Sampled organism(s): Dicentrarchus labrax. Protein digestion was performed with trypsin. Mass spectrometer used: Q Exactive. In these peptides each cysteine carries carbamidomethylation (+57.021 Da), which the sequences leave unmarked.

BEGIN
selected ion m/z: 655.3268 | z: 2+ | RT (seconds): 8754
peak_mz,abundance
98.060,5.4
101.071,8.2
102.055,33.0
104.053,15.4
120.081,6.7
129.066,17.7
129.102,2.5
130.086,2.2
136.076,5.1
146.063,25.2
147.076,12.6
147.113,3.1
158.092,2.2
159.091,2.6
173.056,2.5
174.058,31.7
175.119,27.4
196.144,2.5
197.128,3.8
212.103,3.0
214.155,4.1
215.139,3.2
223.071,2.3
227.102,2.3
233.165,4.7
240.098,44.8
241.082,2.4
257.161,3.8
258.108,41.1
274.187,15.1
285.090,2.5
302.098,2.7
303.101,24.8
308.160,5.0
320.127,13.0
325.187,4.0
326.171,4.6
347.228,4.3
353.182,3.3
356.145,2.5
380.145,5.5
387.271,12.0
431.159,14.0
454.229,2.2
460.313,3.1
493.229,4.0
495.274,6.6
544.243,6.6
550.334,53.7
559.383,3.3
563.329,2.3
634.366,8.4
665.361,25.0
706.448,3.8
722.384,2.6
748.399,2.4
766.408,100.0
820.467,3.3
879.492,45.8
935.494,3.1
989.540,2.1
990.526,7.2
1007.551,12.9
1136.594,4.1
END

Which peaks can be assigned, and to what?
101.071 [immonium Q], 102.055 [immonium E], 104.053 [immonium M], 136.076 [immonium Y], 146.063 [a1], 158.092 [y1-17], 174.058 [b1], 175.119 [y1], 197.128 [int(IT-18)], 215.139 [int(IT)], 240.098 [int(EQ-18)], 257.161 [y2-17], 258.108 [int(EQ)], 274.187 [y2], 285.090 [b2-18], 303.101 [b2], 380.145 [int(TDY)], 387.271 [y3], 431.159 [b3], 493.229 [int(ITDY)], 495.274 [y8-18^2+], 544.243 [b4], 550.334 [y4], 665.361 [y5], 748.399 [y6-18], 766.408 [y6], 879.492 [y7], 989.540 [y8-18], 990.526 [y8-17], 1007.551 [y8], 1136.594 [y9]

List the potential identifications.
- (+42.01)-MEQITDYLVR - 99%

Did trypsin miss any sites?
Count: 0.